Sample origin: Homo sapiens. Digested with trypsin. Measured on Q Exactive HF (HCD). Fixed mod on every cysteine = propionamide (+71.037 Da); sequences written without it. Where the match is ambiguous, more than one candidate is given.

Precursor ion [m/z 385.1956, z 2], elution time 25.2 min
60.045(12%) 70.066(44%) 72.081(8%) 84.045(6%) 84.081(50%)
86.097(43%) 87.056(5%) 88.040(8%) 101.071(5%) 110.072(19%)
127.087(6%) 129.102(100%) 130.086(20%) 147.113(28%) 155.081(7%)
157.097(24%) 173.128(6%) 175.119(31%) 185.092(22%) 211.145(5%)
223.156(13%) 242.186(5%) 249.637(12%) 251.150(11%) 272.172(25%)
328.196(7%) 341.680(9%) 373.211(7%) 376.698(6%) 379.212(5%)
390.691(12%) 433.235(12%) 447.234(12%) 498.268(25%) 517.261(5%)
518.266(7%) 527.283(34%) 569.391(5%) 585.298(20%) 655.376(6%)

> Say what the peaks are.
175.119 -> y1; 272.172 -> y2; 498.268 -> y4; 249.637 -> y4^2; 585.298 -> y5; 341.680 -> y6^2; 185.092 -> b2; 60.045 -> a1; 157.097 -> a2; 70.066 -> Imm-P; 84.045 -> Imm-E-H2O

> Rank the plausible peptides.
SPSPEPR
Probability: 0.99